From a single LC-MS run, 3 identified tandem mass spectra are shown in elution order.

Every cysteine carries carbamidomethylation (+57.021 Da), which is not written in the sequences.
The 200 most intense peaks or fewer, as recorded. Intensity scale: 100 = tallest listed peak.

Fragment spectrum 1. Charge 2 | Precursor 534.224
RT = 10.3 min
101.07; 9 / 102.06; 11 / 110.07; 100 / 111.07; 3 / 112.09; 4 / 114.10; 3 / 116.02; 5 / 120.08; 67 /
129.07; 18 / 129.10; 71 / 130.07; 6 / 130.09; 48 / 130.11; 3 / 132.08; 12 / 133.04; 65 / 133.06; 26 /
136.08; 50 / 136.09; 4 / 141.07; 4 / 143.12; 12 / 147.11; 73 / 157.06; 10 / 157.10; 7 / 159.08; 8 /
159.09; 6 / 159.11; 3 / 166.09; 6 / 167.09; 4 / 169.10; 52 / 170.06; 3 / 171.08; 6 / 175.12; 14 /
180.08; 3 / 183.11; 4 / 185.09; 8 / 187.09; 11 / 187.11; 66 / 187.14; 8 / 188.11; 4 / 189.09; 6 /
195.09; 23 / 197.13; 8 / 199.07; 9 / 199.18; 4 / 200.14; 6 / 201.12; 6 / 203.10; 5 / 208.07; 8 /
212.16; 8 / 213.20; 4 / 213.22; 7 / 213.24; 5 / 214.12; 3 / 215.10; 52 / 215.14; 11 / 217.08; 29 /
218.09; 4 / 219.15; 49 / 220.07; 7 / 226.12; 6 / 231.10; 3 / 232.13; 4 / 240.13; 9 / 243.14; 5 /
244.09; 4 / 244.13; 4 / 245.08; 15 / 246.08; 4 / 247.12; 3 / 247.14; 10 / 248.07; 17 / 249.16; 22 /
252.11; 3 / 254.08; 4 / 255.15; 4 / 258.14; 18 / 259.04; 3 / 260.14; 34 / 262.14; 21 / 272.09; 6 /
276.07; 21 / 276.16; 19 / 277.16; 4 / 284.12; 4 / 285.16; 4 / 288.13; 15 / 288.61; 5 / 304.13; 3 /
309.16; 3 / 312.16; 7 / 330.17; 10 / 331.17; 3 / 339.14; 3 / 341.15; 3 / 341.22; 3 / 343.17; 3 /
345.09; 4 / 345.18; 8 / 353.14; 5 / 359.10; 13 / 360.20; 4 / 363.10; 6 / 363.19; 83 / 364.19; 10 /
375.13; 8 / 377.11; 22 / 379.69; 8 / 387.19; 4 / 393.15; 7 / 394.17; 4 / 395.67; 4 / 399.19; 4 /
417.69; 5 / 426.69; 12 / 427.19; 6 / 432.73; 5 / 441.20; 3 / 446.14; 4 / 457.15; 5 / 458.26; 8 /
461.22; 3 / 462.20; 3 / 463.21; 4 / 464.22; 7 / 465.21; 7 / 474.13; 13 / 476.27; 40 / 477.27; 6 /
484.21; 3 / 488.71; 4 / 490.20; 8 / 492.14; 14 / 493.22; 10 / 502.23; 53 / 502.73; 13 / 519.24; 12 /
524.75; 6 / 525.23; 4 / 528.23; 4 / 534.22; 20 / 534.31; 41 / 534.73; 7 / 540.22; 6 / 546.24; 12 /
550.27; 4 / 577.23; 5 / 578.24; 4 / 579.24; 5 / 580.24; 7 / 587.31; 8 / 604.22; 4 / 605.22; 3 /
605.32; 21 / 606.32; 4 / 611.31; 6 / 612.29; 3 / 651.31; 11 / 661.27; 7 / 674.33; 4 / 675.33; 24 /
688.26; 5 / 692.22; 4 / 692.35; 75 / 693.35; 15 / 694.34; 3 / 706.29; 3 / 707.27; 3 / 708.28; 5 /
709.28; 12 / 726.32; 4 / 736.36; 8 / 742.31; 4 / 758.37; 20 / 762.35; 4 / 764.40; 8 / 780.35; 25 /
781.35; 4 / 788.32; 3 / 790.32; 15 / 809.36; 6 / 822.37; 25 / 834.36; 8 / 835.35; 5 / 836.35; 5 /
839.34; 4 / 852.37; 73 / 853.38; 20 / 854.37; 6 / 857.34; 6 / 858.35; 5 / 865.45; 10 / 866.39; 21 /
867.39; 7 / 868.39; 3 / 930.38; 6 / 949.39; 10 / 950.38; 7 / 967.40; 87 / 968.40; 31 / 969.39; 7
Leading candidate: HGM(+15.99)DFTTDK (prob. 0.99)
Theoretical neutral mass: 1066.4390 Da
Matched intensity: 26%
Backbone bonds with an ion: 8 of 8
Order not shown by the fragments: none
Labelled peaks:
- 110.07: H immonium
- 111.07: H immonium+i
- 120.08: F immonium
- 129.10: y1-H2O
- 130.09: y1-NH3
- 130.11: y1-H2O+i
- 147.11: y1
- 167.09: a2
- 195.09: b2
- 220.07: b4-H2O(2+)
- 244.13: y2-H2O
- 262.14: y2
- 345.18: y3-H2O
- 363.19: y3
- 364.19: y3+i
- 393.15: b4-CH4SO
- 457.15: b4
- 502.23: precursor-CH4SO(2+)
- 502.73: precursor-CH4SO(2+)+i
- 525.23: precursor-H2O(2+)
- 540.22: b5-CH4SO
- 604.22: b5
- 605.22: b5+i
- 611.31: y5
- 726.32: y6
- 742.31: b7-CH4SO
- 809.36: y7-CH4SO
- 857.34: b8-CH4SO
- 858.35: b8-CH4SO+i
- 866.39: y8-CH4SO
- 867.39: y8-CH4SO+i
- 868.39: y8-CH4SO+2i
- 930.38: y8

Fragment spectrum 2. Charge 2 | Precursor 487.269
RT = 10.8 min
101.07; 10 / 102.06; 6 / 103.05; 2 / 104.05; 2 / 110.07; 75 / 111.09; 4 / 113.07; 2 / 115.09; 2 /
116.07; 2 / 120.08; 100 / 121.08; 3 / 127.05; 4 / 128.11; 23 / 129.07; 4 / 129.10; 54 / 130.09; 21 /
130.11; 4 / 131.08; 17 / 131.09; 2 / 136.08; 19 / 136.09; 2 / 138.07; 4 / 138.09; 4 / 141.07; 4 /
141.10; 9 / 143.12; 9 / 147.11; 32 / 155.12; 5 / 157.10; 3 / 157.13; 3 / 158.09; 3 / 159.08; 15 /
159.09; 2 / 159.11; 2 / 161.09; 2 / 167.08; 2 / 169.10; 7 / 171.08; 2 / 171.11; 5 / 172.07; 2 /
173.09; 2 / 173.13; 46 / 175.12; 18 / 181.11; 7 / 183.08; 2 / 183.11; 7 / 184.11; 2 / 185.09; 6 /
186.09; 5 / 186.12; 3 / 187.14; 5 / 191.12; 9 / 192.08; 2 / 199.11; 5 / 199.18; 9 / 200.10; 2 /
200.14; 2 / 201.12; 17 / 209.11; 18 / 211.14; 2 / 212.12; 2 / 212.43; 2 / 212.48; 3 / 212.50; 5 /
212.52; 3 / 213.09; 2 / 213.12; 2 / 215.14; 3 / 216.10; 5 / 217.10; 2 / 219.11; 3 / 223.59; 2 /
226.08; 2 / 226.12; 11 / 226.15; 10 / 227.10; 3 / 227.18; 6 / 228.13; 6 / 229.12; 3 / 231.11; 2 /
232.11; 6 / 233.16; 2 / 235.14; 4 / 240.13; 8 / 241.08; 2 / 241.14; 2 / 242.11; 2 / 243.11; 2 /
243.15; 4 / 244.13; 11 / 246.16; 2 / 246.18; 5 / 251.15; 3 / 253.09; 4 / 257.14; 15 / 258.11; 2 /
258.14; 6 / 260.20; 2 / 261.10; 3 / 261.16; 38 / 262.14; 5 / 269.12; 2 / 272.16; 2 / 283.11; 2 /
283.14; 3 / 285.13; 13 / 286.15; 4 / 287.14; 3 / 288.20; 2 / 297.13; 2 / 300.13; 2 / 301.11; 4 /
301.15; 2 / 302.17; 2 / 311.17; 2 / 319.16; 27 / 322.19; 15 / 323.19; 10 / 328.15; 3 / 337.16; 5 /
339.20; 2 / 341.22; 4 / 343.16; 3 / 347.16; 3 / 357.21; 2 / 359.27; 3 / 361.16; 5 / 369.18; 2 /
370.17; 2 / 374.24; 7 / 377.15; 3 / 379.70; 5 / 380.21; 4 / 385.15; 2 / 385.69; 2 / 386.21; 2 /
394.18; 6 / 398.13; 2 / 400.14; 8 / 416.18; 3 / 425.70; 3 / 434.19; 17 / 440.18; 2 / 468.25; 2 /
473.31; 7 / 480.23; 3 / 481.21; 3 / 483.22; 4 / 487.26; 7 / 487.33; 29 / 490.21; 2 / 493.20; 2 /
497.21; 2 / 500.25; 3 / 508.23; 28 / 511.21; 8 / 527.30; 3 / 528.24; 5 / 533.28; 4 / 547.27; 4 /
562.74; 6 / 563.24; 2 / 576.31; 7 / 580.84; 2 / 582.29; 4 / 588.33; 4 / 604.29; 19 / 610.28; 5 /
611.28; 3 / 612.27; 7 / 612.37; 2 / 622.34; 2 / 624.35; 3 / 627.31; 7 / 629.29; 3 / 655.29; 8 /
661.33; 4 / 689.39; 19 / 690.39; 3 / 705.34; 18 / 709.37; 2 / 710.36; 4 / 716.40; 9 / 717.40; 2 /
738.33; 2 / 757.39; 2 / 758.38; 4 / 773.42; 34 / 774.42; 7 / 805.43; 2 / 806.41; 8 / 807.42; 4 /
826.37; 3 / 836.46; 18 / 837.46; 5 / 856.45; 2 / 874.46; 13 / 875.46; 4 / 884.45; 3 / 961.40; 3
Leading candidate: VTGGADNLVK (prob. 0.99)
Theoretical neutral mass: 972.5240 Da
Matched intensity: 20%
Backbone bonds with an ion: 8 of 9
Order not shown by the fragments: G4-A5
Labelled peaks:
- 129.10: y1-H2O
- 130.09: y1-NH3
- 130.11: y1-H2O+i
- 131.09: y1-NH3+i
- 147.11: y1
- 173.13: a2
- 183.11: b2-H2O
- 201.12: b2
- 240.13: b3-H2O
- 241.14: b3-H2O+i
- 246.18: y2
- 359.27: y3
- 386.21: b5
- 473.31: y4
- 483.22: b6-H2O
- 588.33: y5
- 716.40: y7
- 717.40: y7+i
- 773.42: y8
- 774.42: y8+i
- 856.45: y9-H2O
- 874.46: y9
- 875.46: y9+i

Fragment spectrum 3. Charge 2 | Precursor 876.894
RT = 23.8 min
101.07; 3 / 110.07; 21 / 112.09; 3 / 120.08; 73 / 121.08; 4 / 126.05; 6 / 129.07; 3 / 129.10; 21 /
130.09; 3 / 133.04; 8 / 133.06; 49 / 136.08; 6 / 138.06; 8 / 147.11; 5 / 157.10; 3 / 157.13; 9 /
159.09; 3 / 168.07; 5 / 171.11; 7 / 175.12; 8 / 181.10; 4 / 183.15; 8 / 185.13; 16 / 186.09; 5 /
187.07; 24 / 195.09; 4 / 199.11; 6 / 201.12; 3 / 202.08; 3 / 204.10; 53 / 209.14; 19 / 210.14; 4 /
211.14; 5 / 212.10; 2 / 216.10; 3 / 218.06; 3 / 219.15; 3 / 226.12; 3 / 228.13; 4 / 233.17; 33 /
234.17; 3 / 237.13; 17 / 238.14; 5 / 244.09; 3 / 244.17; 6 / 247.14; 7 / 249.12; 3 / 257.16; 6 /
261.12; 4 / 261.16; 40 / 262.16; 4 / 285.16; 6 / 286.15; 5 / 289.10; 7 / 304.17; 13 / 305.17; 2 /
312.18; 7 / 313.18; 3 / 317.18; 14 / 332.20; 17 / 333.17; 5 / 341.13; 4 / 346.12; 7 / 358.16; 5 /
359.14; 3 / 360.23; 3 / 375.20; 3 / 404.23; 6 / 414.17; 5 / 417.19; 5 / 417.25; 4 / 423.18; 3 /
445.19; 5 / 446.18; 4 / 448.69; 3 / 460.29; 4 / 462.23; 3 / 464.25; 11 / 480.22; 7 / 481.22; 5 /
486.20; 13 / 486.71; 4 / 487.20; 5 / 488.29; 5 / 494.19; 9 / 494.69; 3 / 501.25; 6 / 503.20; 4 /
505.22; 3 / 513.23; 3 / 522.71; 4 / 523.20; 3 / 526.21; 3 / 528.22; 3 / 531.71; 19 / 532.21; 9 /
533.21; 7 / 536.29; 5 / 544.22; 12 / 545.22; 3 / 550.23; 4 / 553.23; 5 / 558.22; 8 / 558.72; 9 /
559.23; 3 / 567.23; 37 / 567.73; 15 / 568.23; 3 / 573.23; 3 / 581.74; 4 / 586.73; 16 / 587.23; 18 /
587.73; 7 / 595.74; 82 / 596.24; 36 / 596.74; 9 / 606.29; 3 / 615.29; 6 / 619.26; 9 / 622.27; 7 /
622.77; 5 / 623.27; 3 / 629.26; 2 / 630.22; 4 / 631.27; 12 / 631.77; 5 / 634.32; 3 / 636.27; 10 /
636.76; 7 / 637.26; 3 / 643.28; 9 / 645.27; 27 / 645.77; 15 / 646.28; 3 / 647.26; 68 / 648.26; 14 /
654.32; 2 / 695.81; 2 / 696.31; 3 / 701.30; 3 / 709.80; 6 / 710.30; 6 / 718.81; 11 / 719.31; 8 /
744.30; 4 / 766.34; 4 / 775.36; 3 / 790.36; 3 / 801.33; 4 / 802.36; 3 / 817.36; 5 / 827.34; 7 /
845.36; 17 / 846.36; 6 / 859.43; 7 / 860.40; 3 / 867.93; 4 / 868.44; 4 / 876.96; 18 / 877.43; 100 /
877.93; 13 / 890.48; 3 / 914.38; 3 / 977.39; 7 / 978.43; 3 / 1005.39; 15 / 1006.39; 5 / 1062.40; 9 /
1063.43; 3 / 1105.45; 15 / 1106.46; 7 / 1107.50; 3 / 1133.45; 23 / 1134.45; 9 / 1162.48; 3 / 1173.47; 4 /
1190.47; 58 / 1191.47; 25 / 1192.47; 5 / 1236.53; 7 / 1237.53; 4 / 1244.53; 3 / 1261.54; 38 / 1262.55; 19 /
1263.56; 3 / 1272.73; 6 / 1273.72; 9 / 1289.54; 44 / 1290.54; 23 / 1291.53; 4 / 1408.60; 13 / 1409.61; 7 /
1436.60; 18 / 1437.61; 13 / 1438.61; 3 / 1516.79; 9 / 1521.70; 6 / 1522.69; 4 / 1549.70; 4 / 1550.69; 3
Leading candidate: RECSNPTCGAGVFLAN (prob. 0.99)
Theoretical neutral mass: 1751.7719 Da
Matched intensity: 70%
Backbone bonds with an ion: 13 of 15
Order not shown by the fragments: R1-E2, S4-N5
Labelled peaks:
- 101.07: int GA-CO
- 112.09: R-NH3 immonium
- 120.08: F immonium
- 121.08: F immonium+i
- 129.07: int GA
- 129.10: int GV-CO
- 133.04: C(cam) immonium
- 133.06: y1
- 157.10: int GV
- 157.13: int LA-CO
- 171.11: int PT-CO
- 181.10: int PT-H2O
- 185.13: int LA
- 187.07: y2-NH3
- 199.11: int PT
- 202.08: int SN
- 204.10: y2
- 212.10: int NP
- 218.06: int CG
- 219.15: int VF-CO
- 228.13: int AGV
- 233.17: int FL-CO
- 234.17: int FL-CO+i
- 247.14: int VF
- 261.16: int FL
- 262.16: int FL+i
- 285.16: int GAGV
- 286.15: b2
- 289.10: int CGA
- 304.17: int GVF
- 305.17: int GVF+i
- 317.18: y3
- 332.20: int FLA
- 346.12: int CGAG
- 360.23: int VFL
- 375.20: int AGVF
- 417.25: int GVFL
- 446.18: b3
- 464.25: y4
- 487.20: int PTCGA
- 494.19: b8-H2O(2+)
- 494.69: b8-H2O(2+)+i
- 503.20: b8(2+)
- 522.71: b9-H2O(2+)
- 523.20: b9-H2O(2+)+i
- 531.71: b9(2+)
- 532.21: b9(2+)+i
- 544.22: int PTCGAG
- 545.22: int PTCGAG+i
- 558.22: b10-H2O(2+)
- 558.72: b10-NH3(2+)
- 559.23: b10-NH3(2+)+i
- 567.23: b10(2+)
- 567.73: b10(2+)+i
- 568.23: b10(2+)+2i
- 586.73: b11-H2O(2+)
- 587.23: b11-NH3(2+)
- 587.73: b11-NH3(2+)+i
- 595.74: b11(2+)
- 596.24: b11(2+)+i
- 596.74: b11(2+)+2i
- 619.26: a5
- 636.27: b12-H2O(2+)
- 636.76: b12-H2O(2+)+i
- 637.26: b12-H2O(2+)+2i
- 645.27: b12(2+)
- 645.77: b12(2+)+i
- 646.28: b12(2+)+2i
- 647.26: b5
- 648.26: b5+i
- 709.80: b13-H2O(2+)
- 710.30: b13-NH3(2+)
- 718.81: b13(2+)
- 719.31: b13(2+)+i
- 744.30: b6
- 766.34: b14-H2O(2+)
- 775.36: b14(2+)
- 827.34: b7-H2O
- 845.36: b7
- 846.36: b7+i
- 977.39: a8
- 1005.39: b8
- 1006.39: b8+i
- 1062.40: b9
- 1105.45: a10
- 1106.46: a10+i
- 1133.45: b10
- 1134.45: b10+i
- 1162.48: a11
- 1190.47: b11
- 1191.47: b11+i
- 1192.47: b11+2i
- 1261.54: a12
- 1262.55: a12+i
- 1289.54: b12
- 1290.54: b12+i
- 1408.60: a13
- 1409.61: a13+i
- 1436.60: b13
- 1437.61: b13+i
- 1438.61: b13+2i
- 1521.70: a14
- 1522.69: a14+i
- 1549.70: b14
- 1550.69: b14+i

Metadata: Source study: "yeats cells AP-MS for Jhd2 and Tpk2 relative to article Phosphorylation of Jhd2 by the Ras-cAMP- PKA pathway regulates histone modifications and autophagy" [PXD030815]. Sample: Saccharomyces cerevisiae. Sample details: material: affinity-purified protein complexes from cell lysate; medium: YPD rich medium; time: grown to OD600 1.0; extract: anti-FLAG or IgG bead affinity purification, on-bead trypsin digest. The protease used was trypsin. Acquisition details: instrument Q Exactive HF, fragmentation HCD.